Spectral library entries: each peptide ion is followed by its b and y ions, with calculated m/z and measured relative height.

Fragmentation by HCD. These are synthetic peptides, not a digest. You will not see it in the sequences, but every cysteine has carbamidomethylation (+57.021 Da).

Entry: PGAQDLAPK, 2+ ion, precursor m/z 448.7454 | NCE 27
(147.113, 12.0) "y1"
(155.081, 22.0) "b2"
(226.119, 12.0) "b3"
(244.166, 100.0) "y2"
(315.203, 16.0) "y3"
(354.177, 19.0) "b4"
(428.287, 30.0) "y4"
(469.204, 43.0) "b5"
(543.314, 11.0) "y5"
(582.288, 8.0) "b6"
(653.325, 32.0) "b7"
(671.372, 13.0) "y6"
(742.409, 27.0) "y7"
(799.431, 89.0) "y8"

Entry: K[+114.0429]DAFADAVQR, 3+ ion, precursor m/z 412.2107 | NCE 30
(175.119, 28.0) "y1"
(201.627, 5.0) "y3^2"
(237.145, 2.0) "y4^2"
(303.178, 81.0) "y2"
(324.161, 2.0) "b5^2"
(358.172, 25.0) "b2"
(381.674, 2.0) "b6^2"
(402.246, 83.0) "y3"
(429.209, 61.0) "b3"
(473.283, 78.0) "y4"
(576.278, 54.0) "b4"
(588.310, 100.0) "y5"
(647.315, 20.0) "b5"
(659.347, 53.0) "y6"
(762.342, 21.0) "b6"
(806.416, 3.0) "y7"

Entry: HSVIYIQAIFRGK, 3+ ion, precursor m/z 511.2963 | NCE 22
(147.113, 10.0) "y1"
(204.134, 3.0) "y2"
(225.098, 11.0) "b2"
(300.661, 4.0) "b5^2"
(310.698, 11.0) "y5^2"
(324.167, 2.0) "b3"
(346.216, 21.0) "y6^2"
(357.203, 33.0) "b6^2"
(360.235, 4.0) "y3"
(410.245, 25.0) "y7^2"
(421.232, 30.0) "b7^2"
(437.251, 21.0) "b4"
(456.751, 31.0) "b8^2"
(466.787, 11.0) "y8^2"
(507.304, 49.0) "y4"
(513.293, 4.0) "b9^2"
(548.319, 3.0) "y9^2"
(600.314, 100.0) "b5"
(604.861, 4.0) "y10^2"
(620.388, 46.0) "y5"
(654.395, 23.0) "y11^2"
(691.425, 93.0) "y6"
(697.911, 44.0) "y12^2"
(713.398, 46.0) "b6"
(819.484, 40.0) "y7"
(841.457, 11.0) "b7"
(912.494, 15.0) "b8"

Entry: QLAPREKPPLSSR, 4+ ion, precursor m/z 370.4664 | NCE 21
(262.151, 4.8) "y2"
(280.164, 2.4) "y5^2"
(328.690, 26.2) "y6^2"
(349.183, 45.2) "y3"
(357.209, 4.8) "y9^3"
(389.560, 66.7) "y10^3"
(413.239, 100.0) "y11^3"
(450.933, 21.4) "y12^3"
(462.267, 9.5) "y4"
(559.320, 16.7) "y5"
(583.836, 4.8) "y10^2"
(656.373, 4.8) "y6"

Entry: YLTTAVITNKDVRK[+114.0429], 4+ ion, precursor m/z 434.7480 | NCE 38
(258.666, 3.0) "y3^2"
(261.156, 11.0) "y1"
(277.155, 28.0) "b2"
(378.202, 5.0) "b3"
(380.227, 13.0) "y5^2"
(417.257, 10.0) "y2"
(437.249, 14.0) "y6^2"
(479.250, 13.0) "b4"
(487.279, 3.0) "y12^3"
(487.773, 29.0) "y7^2"
(516.325, 100.0) "y3"
(544.315, 22.0) "y8^2"
(550.287, 5.0) "b5"
(593.849, 10.0) "y9^2"
(629.367, 8.0) "y10^2"
(631.352, 67.0) "y4"
(730.415, 2.0) "y12^2"
(759.447, 38.0) "y5"
(873.490, 40.0) "y6"
(974.538, 65.0) "y7"
(1087.622, 26.0) "y8"
(1186.690, 4.0) "y9"